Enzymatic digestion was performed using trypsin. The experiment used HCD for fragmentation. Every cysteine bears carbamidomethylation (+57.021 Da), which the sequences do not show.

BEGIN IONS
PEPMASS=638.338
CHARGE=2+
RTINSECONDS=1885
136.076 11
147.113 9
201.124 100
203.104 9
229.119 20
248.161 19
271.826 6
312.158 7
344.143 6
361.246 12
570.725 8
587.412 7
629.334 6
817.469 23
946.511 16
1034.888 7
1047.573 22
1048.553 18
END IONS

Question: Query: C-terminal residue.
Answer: It is lysine (K).

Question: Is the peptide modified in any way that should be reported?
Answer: Negative.

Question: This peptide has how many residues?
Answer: 11 amino acid residues.

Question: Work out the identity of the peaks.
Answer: 147.113 [y1 +K]; 248.161 [y2 +T]; 361.246 [y3 +I]; 587.412 [y5 +LL]; 817.469 [y7 +DD]; 946.511 [y8 +E]; 229.119 [b2 +DL]; 312.158 [b3-H2O]; 201.124 [a2]; 629.334 [precursor-H2O++]

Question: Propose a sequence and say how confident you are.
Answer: DLTEDDLLITK
Conf.: firm, 99%